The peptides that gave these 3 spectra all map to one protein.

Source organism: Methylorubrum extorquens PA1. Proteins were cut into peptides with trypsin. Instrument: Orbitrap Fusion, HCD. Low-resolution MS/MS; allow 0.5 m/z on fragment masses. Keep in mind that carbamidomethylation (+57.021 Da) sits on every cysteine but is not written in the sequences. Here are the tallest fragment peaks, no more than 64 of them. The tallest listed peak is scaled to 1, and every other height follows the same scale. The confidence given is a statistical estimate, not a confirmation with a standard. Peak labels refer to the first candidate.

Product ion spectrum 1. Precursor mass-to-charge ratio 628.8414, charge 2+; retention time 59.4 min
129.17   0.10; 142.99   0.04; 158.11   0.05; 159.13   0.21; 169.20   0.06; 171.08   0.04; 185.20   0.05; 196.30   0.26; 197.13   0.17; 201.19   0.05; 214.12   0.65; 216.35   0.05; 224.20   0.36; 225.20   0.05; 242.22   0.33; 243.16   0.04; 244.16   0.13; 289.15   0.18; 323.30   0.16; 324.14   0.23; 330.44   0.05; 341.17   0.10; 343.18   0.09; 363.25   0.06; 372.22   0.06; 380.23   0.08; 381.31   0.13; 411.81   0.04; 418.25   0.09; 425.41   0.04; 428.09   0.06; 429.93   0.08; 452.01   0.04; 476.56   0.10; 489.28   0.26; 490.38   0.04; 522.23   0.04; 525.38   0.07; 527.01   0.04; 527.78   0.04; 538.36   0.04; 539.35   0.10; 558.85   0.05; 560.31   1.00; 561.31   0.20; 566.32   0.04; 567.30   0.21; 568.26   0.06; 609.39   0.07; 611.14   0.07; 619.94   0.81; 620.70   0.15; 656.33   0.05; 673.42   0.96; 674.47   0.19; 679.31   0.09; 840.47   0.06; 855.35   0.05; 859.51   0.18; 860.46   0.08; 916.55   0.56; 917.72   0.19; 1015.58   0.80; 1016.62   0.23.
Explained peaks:
289.15,y3 +GGR
418.25,y4 +E
489.28,y5 +A
560.31,y6 +A
673.42,y7 +I
859.51,y8 +W
916.55,y9 +G
1015.58,y10 +V
242.22,b2 +QI
341.17,b3 +V
158.11,y1-17
656.33,y7-17
224.20,b2-18
323.30,b3-18
324.14,b3-17
380.23,b4-18
381.31,b4-17
566.32,b5-18
567.30,b5-17
214.12,a2
619.94,prec-18^2+
159.13,imm. W
490.38,y5 iso1
561.31,y6 iso1
568.26,b5-17 iso1
674.47,y7 iso1
860.46,y8 iso1
917.72,y9 iso1
1016.62,y10 iso1
Assignment: QIVGWIAAEGGR - confident, 99%

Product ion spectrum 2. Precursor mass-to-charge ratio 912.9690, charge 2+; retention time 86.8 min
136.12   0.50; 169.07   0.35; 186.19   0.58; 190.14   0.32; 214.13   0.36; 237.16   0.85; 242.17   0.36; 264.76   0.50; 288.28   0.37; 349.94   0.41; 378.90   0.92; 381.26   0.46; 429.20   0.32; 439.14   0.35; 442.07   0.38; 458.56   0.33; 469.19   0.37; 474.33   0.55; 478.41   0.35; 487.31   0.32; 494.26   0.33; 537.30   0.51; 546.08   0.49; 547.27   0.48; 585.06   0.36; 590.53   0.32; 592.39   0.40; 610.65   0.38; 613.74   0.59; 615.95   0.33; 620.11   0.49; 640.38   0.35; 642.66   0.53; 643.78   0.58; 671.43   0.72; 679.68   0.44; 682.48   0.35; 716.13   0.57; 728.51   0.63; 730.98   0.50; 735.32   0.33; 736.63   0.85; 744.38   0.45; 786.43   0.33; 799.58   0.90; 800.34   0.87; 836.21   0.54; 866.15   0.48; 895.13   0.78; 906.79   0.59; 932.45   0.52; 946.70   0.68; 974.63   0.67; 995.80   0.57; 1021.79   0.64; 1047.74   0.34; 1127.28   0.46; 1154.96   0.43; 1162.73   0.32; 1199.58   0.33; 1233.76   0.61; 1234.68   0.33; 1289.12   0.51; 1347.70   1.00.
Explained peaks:
288.28,y2 +LR
487.31,y5 +AGA
671.43,y7 +AI
728.51,y8 +G
799.58,y9 +A
946.70,y10 +F
1047.74,y11 +T
1162.73,y12 +D
1233.76,y13 +A
1347.70,y14 +N
478.41,b4
592.39,b5 +N
237.16,a2
136.12,imm. Y
1234.68,y13 iso1
Assignment: TYNVNADTFAGAIAGALR - confident, 99%

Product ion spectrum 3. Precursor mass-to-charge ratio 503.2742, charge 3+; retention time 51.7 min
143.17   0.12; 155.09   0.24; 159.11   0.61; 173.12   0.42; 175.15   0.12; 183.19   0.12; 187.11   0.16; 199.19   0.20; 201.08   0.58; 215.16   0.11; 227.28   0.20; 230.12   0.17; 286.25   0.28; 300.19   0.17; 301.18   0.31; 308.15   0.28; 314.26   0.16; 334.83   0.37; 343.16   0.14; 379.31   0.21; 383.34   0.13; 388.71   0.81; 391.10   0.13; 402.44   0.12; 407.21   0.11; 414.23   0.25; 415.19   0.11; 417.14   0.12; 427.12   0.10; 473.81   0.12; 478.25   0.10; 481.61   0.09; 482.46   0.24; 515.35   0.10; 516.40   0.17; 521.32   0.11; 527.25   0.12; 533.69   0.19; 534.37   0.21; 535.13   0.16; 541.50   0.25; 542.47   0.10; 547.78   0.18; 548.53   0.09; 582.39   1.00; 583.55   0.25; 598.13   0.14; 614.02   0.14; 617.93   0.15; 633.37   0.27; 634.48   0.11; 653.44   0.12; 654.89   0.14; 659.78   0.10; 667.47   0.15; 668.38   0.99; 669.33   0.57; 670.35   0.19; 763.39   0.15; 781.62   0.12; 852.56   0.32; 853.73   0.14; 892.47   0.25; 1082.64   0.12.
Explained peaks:
175.15,y1 +R
668.38,y5
334.83,y5^2+
781.62,y6 +L
391.10,y6^2+
852.56,y7 +A
541.50,y9^2+ +TQ
598.13,y10^2+ +L
201.08,b2 +AE
314.26,b3 +I
667.47,b12^2+
183.19,b2-18
173.12,a2
427.12,y7^2+ or b4
669.33,y5 iso1
853.73,y7 iso1
Assignment: AEILTQALPHMQR - confident, 99%

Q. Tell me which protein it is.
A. Acetylglutamate kinase (argB, A0A1P8QUI4).

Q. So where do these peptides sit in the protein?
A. AEILTQALPHMQR (12-24), QIVGWIAAEGGR (111-122), TYNVNADTFAGAIAGALR (193-210).

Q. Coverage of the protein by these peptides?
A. 43 of 298 residues (14%).